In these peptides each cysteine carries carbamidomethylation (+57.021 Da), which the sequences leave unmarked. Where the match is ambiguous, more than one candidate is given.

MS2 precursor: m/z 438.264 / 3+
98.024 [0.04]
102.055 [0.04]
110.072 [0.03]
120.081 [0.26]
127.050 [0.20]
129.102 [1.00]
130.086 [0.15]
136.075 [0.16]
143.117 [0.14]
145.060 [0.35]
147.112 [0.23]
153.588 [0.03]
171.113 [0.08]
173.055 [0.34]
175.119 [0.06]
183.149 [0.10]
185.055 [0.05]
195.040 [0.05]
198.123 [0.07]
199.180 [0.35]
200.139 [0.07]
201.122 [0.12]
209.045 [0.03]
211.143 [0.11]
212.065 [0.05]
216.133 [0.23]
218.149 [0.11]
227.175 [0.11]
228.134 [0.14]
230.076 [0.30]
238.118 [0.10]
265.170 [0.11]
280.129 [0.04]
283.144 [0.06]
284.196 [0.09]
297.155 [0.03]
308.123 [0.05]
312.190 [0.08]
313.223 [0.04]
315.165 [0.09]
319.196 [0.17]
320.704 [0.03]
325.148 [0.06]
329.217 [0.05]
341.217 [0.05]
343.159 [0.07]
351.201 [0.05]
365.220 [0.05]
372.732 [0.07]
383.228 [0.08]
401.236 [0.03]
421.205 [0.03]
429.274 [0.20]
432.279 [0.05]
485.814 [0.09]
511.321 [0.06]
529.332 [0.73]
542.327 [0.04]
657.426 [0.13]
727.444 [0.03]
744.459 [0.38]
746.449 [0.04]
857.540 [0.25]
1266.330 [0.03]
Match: DGGLILSKPLTAK - 99%
Chemical formula: C59H105N15O18
Calculated mass: 1311.7762 Da
Intensity explained: 81%
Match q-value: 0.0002
Protein: Acetylglutamate kinase (argB, A0A0K2G6U8)
Stretches of unproven order: D1-G2
Peak identities:
ion	m/z
y1	147.112
y2	218.149
y3	319.196
y4	432.279
y5	529.332
y5^2+	265.170
y6	657.426
y6^2+	329.217
y7	744.459
y7^2+	372.732
y8	857.540
y8^2+	429.274
y9^2+	485.814
b2	173.055
b3	230.076
b4	343.159
y1-H2O	129.102
y1-NH3	130.086
y2-H2O	200.139
y2-NH3	201.122
y5-H2O	511.321
y6-NH3^2+	320.704
b3-H2O	212.065
b4-H2O	325.148
a2	145.060
a4	315.165
internal GL-CO	143.117
internal GL	171.113
internal PL-CO	183.149
internal SK-H2O	198.123
internal LI-CO	199.180
internal PL	211.143
internal SK	216.133
internal LI	227.175
internal GGL	228.134
internal GLI	284.196
internal PLT	312.190
internal GGLI	341.217
internal PLTA	383.228

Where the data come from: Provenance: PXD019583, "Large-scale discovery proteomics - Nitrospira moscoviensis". Sample from Nitrospira moscoviensis. Cleaved with trypsin. Instrument: Q Exactive.